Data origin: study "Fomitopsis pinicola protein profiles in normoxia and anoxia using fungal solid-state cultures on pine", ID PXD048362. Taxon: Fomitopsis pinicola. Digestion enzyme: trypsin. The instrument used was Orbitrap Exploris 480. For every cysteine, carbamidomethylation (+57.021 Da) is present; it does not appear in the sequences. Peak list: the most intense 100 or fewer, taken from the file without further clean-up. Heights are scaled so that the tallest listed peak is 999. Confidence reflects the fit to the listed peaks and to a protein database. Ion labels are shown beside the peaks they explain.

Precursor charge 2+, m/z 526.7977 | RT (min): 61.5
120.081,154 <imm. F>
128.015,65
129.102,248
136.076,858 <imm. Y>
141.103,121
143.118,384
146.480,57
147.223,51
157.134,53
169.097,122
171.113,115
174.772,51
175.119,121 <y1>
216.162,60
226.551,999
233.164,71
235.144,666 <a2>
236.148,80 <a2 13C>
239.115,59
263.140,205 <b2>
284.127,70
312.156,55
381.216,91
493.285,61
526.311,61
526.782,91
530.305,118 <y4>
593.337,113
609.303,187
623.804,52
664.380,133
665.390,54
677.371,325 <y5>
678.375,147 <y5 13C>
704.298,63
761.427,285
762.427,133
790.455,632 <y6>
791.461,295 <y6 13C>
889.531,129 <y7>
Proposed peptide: YVLFNQLR
Probability: 0.99
Theoretical neutral mass: 1051.5815 Da
Error: -0.6 ppm
Intensity explained: 49%
Bonds covered: 5 of 7
Precursor neutral mass: 1051.581 Da
Order taken from the database: N5-L7